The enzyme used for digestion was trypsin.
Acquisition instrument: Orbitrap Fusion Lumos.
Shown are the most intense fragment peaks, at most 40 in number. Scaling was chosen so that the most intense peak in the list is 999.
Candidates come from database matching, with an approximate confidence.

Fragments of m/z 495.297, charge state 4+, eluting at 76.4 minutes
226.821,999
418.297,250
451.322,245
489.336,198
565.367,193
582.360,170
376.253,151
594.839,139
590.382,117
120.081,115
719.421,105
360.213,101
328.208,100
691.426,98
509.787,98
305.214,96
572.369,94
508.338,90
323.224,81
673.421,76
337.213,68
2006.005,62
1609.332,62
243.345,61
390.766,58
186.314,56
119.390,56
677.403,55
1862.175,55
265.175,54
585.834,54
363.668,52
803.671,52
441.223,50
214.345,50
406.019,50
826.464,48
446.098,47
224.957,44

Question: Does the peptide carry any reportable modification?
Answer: Yes, as follows: a TMTpro tag on the N-terminus and a TMTpro tag on K13.

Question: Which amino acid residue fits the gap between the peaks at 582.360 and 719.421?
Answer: Observed difference: 137.061. Matching residue: histidine (H). Residue mass: 137.059.

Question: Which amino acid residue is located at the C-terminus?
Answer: Residue: lysine (K).

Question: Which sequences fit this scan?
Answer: [TMTpro]-ALTTVGIIEGHMK[TMTpro] (very high, 99%)

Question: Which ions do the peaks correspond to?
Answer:
- 305.21: tag ion
- 360.21: y3 2+
- 376.25: b1
- 451.32: y1
- 489.34: b2
- 509.79: y6 2+
- 572.37: b3-H2O
- 582.36: y2
- 585.83: y8-H2O 2+
- 590.38: b3
- 594.84: y8 2+
- 673.42: b4-H2O
- 691.43: b4
- 719.42: y3

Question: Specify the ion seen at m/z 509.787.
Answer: The peak at m/z 509.787 belongs to y6 2+, i.e. the last 6 residues (IEGHMK), charge 2+.

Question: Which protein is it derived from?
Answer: 3-hydroxy-3-methylglutaryl coenzyme A reductase (Bd1627, Q6MMK1), residues 365 to 377.